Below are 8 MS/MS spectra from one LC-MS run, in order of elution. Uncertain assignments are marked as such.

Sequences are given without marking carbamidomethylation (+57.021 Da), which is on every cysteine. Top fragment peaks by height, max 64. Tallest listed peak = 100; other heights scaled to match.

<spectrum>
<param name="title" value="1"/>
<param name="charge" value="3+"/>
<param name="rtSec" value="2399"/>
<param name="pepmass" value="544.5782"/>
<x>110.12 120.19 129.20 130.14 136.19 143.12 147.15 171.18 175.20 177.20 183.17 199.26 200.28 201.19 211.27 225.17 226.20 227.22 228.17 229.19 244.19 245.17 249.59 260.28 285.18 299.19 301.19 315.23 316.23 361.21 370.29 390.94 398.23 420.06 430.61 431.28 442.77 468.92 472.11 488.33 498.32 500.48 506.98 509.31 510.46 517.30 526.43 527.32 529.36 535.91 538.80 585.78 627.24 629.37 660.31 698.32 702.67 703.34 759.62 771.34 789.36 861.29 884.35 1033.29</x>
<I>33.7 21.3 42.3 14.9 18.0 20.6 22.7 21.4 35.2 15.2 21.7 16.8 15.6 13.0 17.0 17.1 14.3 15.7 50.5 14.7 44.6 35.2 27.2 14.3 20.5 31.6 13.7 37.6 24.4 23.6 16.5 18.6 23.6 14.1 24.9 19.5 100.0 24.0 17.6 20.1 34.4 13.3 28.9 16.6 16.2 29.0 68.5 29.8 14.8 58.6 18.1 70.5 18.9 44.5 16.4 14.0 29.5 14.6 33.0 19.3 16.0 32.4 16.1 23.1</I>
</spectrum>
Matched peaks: 175.20 y1 +R, 361.21 y3 +GQ[+0.9840], 498.32 y4 +H, 627.24 y5 +E, 698.32 y6 +A, 861.29 y7 +Y, 431.28 y7++, 517.30 y9++ +GD, 585.78 y10++ +H, 629.37 y11++ +S, 759.62 y13++ +NF, 228.17 b2 +LN, 771.34 b7, 538.80 precursor-H2O+++, 110.12 H immonium, 120.19 F immonium, 136.19 Y immonium
Peptide call: LNFSHGDYAEHGQ[+0.9840]R, 95%
Modifications: deamidation on Q13
Calculated monoisotopic mass: 1630.7124 Da
Explained intensity: 31%
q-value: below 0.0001
Order taken from the database: G6-D7, G12-Q13

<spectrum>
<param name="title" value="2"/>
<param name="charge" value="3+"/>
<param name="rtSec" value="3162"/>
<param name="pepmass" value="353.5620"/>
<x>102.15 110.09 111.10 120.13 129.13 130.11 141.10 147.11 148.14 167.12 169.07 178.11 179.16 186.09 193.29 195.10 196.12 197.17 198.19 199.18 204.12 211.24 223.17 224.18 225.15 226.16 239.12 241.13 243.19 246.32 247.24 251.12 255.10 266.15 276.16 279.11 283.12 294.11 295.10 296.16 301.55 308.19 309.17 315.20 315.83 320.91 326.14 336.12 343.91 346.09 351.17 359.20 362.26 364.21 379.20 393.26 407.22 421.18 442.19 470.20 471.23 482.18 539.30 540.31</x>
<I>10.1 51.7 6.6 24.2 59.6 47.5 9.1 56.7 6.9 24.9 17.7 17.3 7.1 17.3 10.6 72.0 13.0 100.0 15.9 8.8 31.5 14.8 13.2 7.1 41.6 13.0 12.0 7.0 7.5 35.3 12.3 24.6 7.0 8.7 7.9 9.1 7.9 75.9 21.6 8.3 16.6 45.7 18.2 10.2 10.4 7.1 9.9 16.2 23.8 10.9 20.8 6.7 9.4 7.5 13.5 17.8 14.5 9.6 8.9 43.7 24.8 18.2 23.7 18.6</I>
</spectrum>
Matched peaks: 147.11 y1 +K, 246.32 y2 +V, 359.20 y3 +L, 442.19 y4 +T[-18.0106], 539.30 y5 +P, 294.11 b3 +VGH, 204.12 b4++ +I, 276.16 b3-H2O, 266.15 a3, 129.13 a2 or y1-H2O, 407.22 b4 or b8++, 110.09 H immonium
Peptide call: VGHILPT[-18.0106]LVK, 85%
Modifications: dehydration on T7
Calculated monoisotopic mass: 1057.6648 Da
Explained intensity: 28%
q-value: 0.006
Protein: Uncharacterized protein (SPN3US_0103, G5DEJ6)
Residues: 137-146
Order taken from the database: V1-H3

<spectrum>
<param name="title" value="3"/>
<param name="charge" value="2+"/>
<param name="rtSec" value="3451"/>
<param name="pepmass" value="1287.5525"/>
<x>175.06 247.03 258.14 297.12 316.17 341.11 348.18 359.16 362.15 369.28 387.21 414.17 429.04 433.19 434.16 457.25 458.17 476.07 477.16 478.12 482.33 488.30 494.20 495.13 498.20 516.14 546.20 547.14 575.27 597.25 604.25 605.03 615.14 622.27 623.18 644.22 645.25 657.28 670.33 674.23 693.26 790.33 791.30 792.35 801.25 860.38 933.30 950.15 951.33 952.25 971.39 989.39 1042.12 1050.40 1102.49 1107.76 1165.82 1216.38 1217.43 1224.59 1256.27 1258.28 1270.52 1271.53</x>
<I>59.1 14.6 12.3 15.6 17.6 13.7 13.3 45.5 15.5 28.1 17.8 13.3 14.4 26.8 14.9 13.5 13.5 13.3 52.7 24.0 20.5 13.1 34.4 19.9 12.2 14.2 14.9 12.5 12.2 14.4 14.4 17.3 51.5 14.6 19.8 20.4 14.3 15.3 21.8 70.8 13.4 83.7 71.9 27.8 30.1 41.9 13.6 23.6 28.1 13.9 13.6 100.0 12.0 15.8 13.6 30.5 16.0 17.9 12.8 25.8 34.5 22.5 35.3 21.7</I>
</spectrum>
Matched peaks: 494.20 y3 +W[+31.9898]EK, 622.27 y4 +Q, 693.26 y5 +A, 790.33 y6 +P, 247.03 b2 +M[+15.9949]V, 362.15 b3 +D, 433.19 b4 +A, 546.20 b5 +L, 674.23 b6 +Q, 1216.38 b10, 258.14 y2-H2O, 477.16 y3-NH3, 604.25 y4-H2O, 933.30 y7-NH3, 657.28 b6-NH3, 1217.43 b10 13C
Peptide call: M[+15.9949]VDALQFHEEHGDVCPAQW[+31.9898]EK, 85%
Modifications: oxidation on M1 and dioxidation on W19
Calculated monoisotopic mass: 2573.0951 Da
Explained intensity: 27%
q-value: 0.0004
Order taken from the database: M1-V2, F7-E10, H11-C15, W19-K21

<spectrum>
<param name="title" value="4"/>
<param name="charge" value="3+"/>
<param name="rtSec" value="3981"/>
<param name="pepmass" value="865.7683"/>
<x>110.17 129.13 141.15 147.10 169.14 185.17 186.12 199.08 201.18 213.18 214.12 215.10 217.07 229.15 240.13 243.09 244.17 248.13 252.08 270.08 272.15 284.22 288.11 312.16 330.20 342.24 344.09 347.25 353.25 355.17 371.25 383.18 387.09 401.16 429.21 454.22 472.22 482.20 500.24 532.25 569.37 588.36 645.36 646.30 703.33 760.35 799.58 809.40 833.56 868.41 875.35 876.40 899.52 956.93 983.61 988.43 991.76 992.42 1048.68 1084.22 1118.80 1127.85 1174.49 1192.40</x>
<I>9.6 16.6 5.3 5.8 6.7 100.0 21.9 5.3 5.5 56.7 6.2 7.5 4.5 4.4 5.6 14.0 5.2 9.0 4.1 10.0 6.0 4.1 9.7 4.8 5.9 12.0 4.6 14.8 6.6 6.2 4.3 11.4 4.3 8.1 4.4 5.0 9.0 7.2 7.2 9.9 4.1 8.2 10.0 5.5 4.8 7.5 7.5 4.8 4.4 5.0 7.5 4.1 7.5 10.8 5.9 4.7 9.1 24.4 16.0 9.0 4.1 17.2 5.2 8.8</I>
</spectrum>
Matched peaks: -
Peptide call: not identified

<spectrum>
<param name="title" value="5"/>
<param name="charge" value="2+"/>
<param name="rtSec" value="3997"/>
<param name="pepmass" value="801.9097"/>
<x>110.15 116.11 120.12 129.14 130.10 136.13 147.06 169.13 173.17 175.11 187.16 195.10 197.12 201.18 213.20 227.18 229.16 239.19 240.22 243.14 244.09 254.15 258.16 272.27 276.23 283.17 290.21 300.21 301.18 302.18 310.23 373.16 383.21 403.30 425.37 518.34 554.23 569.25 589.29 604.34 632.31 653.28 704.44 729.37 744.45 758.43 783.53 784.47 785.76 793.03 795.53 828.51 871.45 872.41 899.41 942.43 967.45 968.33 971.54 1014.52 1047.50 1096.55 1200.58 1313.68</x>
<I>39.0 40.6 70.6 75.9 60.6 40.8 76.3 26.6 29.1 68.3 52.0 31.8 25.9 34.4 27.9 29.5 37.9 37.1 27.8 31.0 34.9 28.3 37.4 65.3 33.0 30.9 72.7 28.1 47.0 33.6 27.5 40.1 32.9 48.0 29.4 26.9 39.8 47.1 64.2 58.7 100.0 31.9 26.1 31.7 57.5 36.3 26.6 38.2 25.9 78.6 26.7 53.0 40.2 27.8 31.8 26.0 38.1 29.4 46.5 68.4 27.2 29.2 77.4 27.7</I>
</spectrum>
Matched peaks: 147.06 y1 +K, 290.21 y2 +E[+14.0157], 403.30 y3 +L, 518.34 y4 +D, 589.29 y5 +A, 704.44 y6 +D, 971.54 y9 +PVA, 744.45 y13++, 272.27 b2 +DR, 632.31 b5 +FNV, 729.37 b6 +P, 828.51 b7 +V, 899.41 b8 +A, 1014.52 b9 +D, 1200.58 b11 +AD, 1313.68 b12 +L, 129.14 y1-H2O, 254.15 b2-H2O, 244.09 a2, 604.34 a5, 793.03 precursor-H2O++, 120.12 F immonium
Peptide call: DRFNVPVADADLE[+14.0157]K, 85%
Modifications: methylation on E13
Calculated monoisotopic mass: 1601.8049 Da
Explained intensity: 45%
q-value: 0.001
Order taken from the database: F3-V5

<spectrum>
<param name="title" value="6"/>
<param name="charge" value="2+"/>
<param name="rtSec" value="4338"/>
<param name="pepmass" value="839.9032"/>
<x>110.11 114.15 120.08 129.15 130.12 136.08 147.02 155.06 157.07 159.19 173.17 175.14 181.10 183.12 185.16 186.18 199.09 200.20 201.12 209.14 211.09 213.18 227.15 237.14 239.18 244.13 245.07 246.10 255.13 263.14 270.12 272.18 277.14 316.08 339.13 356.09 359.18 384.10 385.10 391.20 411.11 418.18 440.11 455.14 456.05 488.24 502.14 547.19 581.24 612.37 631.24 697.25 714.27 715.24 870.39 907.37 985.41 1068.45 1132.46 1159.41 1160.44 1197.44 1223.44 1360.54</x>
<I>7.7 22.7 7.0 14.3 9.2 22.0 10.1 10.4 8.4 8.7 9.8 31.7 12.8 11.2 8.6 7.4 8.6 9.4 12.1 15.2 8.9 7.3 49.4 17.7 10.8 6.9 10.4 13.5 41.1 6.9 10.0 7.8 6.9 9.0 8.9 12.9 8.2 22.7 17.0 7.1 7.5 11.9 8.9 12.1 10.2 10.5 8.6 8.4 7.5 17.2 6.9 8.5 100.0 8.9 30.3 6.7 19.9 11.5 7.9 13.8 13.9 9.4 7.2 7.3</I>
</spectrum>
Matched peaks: 175.14 y1 +R, 246.10 y2 +A, 359.18 y3 +L, 488.24 y4 +E, 714.27 y6 +PE, 870.39 y8 +GV, 985.41 y9 +D, 1132.46 y10 +M[+15.9949], 631.24 y11++ +E, 255.13 b2 +[+42.0106]-VL, 418.18 b3 +Y, 547.19 b4 +E, 157.07 y1-H2O, 697.25 y6-NH3, 237.14 b2-H2O, 114.15 a1, 227.15 a2, 136.08 Y immonium, 715.24 y6 13C
Peptide call: [+42.0106]-VLYEM[+15.9949]DGVPEELAR, 85%
Modifications: acetylation on the N-terminus and oxidation on M5
Calculated monoisotopic mass: 1677.7920 Da
Explained intensity: 48%
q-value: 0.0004
Order taken from the database: V1-L2, G7-V8, P9-E10

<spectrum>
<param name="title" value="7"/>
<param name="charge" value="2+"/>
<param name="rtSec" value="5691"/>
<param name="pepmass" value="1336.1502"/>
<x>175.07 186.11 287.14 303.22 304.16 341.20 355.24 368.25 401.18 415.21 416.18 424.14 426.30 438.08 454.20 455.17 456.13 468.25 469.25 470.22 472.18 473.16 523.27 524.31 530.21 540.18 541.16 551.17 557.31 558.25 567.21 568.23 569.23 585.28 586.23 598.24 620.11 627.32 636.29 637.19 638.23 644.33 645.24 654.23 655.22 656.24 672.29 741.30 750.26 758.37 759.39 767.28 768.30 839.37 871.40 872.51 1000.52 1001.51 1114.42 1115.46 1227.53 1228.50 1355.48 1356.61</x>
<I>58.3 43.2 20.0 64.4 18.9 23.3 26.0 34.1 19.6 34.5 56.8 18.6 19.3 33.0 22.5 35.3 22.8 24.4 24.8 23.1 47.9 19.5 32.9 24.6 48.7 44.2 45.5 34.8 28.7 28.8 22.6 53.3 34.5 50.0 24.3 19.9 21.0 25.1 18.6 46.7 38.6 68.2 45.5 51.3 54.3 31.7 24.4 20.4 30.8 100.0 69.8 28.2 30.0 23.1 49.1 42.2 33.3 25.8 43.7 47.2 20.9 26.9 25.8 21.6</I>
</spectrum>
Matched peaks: 175.07 y1 +R, 303.22 y2 +Q, 416.18 y3 +L, 530.21 y4 +N, 644.33 y5 +N, 759.39 y6 +N[+0.9840], 872.51 y7 +I, 1001.51 y8 +E, 1115.46 y9 +N, 1228.50 y10 +L, 1000.52 y18++, 186.11 b2 +NA, 415.21 b4 +ND, 472.18 b5 +G, 585.28 b6 +I, 672.29 b7 +S, 627.32 y5-NH3, 741.30 y6-H2O, 454.20 b5-H2O, 455.17 b5-NH3, 567.21 b6-H2O, 568.23 b6-NH3, 654.23 b7-H2O, 655.22 b7-NH3, 767.28 b8-H2O, 768.30 b8-NH3, 839.37 b9-NH3, 557.31 a6, 473.16 b5 13C, 586.23 b6 13C
Peptide call: NANDGISIAQTTEGALNEIN[+0.9840]NNLQR, 30%; NANDGISIAQTTEGALN[+0.9840]EINNNLQR, 30%; NANDGISIAQTTEGALNEINN[+0.9840]NLQR, 10%; NANDGISIAQ[+0.9840]TTEGALNEINNNLQR, 10%
Same sequence; the site is what is uncertain.

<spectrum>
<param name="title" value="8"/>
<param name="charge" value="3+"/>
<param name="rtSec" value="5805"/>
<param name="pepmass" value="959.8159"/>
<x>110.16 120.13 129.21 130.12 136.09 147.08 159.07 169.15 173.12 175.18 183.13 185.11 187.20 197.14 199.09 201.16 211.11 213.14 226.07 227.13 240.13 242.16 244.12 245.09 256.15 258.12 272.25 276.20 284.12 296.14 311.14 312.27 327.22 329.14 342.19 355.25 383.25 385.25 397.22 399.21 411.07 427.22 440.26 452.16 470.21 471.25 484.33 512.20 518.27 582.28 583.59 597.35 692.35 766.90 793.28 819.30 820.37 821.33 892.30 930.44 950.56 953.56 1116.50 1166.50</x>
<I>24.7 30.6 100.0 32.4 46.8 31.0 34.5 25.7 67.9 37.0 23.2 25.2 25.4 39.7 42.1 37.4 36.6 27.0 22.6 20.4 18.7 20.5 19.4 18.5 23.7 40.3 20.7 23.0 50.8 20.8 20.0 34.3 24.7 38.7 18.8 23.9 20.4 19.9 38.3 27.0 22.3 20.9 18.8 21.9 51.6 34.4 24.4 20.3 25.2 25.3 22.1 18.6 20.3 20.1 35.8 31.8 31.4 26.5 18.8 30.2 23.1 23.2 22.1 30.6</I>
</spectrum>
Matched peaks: 147.08 y1 +K, 276.20 y2 +E, 518.27 y4 +LE, 692.35 y6 +SS, 793.28 y7 +T, 397.22 y7++, 930.44 y8 +H, 766.90 y13++, 242.16 b2 +KI, 355.25 b3 +L, 470.21 b4 +D, 284.12 b5++ +P, 452.16 b4-H2O, 327.22 a3, 1116.50 y9 or b9, 953.56 precursor-H2O+++, 110.16 H immonium, 136.09 Y immonium, 159.07 W immonium
Peptide call: KILDPWLYSIDSLSEWHTSSLEEK with an M+1 precursor, 99%
Modifications: none
Calculated monoisotopic mass: 2875.4280 Da
Explained intensity: 30%
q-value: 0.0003
Protein: UvsX protein (SPN3US_0216, G5DEV9)
Residues: 171-194
Order taken from the database: K1-I2, W6-D11, S12-W16, L21-E22

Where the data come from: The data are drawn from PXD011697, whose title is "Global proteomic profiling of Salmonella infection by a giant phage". Derived from Salmonella phage SPN3US. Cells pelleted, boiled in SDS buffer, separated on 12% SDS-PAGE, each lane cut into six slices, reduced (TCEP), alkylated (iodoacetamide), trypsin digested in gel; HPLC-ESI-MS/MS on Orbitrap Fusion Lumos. Experimental condition: material: cells; medium: M9CA medium with glucose. The digestion used trypsin. For these measurements the instrument was Orbitrap Fusion Lumos. Fragment m/z values are accurate only to about 0.5.